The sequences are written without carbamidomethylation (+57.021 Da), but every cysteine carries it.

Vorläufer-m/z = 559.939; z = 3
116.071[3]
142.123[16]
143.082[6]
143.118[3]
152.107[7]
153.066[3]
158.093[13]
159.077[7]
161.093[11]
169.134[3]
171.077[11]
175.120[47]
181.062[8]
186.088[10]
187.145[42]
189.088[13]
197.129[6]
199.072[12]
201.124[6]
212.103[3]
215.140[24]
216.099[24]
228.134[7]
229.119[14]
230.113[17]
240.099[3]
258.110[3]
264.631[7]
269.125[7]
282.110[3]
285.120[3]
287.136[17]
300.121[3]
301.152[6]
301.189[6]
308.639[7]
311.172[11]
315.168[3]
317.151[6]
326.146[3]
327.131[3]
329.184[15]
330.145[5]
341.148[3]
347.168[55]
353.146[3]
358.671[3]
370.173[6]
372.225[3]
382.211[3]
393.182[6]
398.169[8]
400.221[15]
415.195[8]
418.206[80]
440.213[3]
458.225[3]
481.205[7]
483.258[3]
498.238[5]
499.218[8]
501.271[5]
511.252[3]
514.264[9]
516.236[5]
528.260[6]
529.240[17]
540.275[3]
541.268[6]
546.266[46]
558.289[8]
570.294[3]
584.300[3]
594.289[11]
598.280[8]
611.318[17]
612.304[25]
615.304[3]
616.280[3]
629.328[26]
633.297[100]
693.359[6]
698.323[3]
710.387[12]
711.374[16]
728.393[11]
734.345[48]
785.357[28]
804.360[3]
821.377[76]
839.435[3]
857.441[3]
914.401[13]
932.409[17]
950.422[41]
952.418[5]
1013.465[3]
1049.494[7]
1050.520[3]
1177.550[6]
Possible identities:
* LTNATGAVESTSQAGDR (prob. 99%)
Modified residues: none
Elemental formula: C66H112N22O29
Theoretical neutral mass: 1676.7966 Da
Share of listed intensity explained: 80%
Cleavages seen: 14 of 16
From protein: Protein kinase C and casein kinase substrate in neurons protein 1 (PACSIN1, Q9BY11)
Species: Homo sapiens
Observed mass: 1676.795 Da
Stretches of unproven order: L1-T2, G15-D16
Fragment ions:
y6+	633.297
y4+	418.206
y8+	821.377
y3+	347.168
y7+	734.345
y1+	175.120
y5+	546.266
a2+	187.145
y9+	950.422
b7+	629.328
b7-NH3+	612.304
internal TN	216.099
b2+	215.140
internal TNA	287.136
y5-NH3+	529.240
b7-H2O+	611.318
internal ATG	230.113
y9-H2O+	932.409
b8-NH3+	711.374
b4+	400.221
b3+	329.184
internal VE	229.119
internal ST	189.088
y1-NH3+	158.093
b8-H2O+	710.387
b8+	728.393
internal ST-CO	161.093
internal ST-H2O	171.077
b3-H2O+	311.172
internal NA	186.088
b6+	558.289
y5-H2O++	264.631
internal TNA-H2O	269.125
y6-NH3++	308.639
internal TG	159.077
internal GAV	228.134
y10+	1049.494
b2-H2O+	197.129
y5-H2O+	528.260
b6-NH3+	541.268
y12+	1177.550
internal ATGA	301.152
a3+	301.189
y6++	317.151
internal VE-CO	201.124
y3-NH3+	330.145
b5+	501.271
b4-H2O+	382.211
internal ATG-H2O	212.103
b9-H2O+	839.435
b5-H2O+	483.258
y7-H2O++	358.671
a4+	372.225
b6-H2O+	540.275
b9+	857.441

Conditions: This one is from Homo sapiens. Fragmentation: HCD.